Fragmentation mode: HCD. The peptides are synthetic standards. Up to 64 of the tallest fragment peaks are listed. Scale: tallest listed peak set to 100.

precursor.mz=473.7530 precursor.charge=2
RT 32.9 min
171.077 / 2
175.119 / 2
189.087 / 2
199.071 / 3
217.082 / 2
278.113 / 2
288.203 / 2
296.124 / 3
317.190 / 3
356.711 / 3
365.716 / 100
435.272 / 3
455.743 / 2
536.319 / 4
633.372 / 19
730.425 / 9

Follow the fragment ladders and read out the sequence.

In neutral form, the 2+ precursor at m/z 473.7530 has a mass of 945.491 Da.

Take water plus a proton (19.018) as the start and read the y series from the C-terminus:
y1 175.119: +156.101 = R
y2 288.203: +113.084 = L/I
y3 435.272: +147.069 = F
y4 536.319: +101.047 = T
y5 633.372: +97.053 = P
y6 730.425: +97.053 = P
Difference between MH+ and the last y ion: 216.07 = tentatively D + T, or E + S, order unknown

Sequence with mass gaps: {216.07}PPTFLR. Any L could be I.

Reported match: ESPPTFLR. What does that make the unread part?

ES weighs 216.075, for the gap of 216.07.
The peptide's calculated mass is 945.492 Da.

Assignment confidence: 99%
Matched peaks:
mz,ion
175.119,y1
189.087,a2
199.071,b2-H2O
217.082,b2
288.203,y2
296.124,b3-H2O
317.190,y5++
356.711,y6-H2O++
365.716,y6++
435.272,y3
536.319,y4
633.372,y5
730.425,y6